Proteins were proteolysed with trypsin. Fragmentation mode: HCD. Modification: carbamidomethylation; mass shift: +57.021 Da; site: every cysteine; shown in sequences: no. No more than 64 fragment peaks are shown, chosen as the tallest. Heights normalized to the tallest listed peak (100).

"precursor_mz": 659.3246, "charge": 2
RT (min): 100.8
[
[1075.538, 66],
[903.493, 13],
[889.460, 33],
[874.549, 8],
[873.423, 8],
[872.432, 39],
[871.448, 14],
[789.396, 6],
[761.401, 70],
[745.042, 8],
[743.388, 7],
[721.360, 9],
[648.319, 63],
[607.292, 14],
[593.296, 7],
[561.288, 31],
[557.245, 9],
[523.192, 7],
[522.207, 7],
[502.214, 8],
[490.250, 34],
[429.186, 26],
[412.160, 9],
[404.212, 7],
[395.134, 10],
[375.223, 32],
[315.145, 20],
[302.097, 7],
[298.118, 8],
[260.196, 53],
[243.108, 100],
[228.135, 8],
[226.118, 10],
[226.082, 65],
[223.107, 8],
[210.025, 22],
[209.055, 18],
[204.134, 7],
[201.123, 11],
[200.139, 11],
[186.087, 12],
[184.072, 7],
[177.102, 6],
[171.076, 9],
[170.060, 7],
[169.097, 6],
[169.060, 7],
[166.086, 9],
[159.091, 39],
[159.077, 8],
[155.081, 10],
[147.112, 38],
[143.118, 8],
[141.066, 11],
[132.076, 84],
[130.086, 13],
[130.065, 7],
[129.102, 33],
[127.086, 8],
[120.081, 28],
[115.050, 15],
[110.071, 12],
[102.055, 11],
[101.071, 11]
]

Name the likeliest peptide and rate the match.
1. NQWQLSADDLK	99%

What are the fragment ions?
{"147.112": "y1+", "260.196": "y2+", "375.223": "y3+", "490.250": "y4+", "561.288": "y5+", "648.319": "y6+", "761.401": "y7+", "889.460": "y8+", "1075.538": "y9+", "243.108": "b2+", "429.186": "b3+", "557.245": "b4+", "129.102": "y1-H2O+", "130.086": "y1-NH3+", "743.388": "y7-H2O+", "871.448": "y8-H2O+", "872.432": "y8-NH3+", "593.296": "y10-H2O++", "226.082": "b2-NH3+", "412.160": "b3-NH3+", "141.066": "int SA-H2O", "159.077": "int SA", "201.123": "int LS", "302.097": "int ADD", "315.145": "int QW", "101.071": "imm. Q", "159.091": "imm. W"}

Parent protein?
2',3'-cyclic-nucleotide 3'-phosphodiesterase (CNP, P09543), residues 165 to 175.

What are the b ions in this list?
b2, b3 and b4.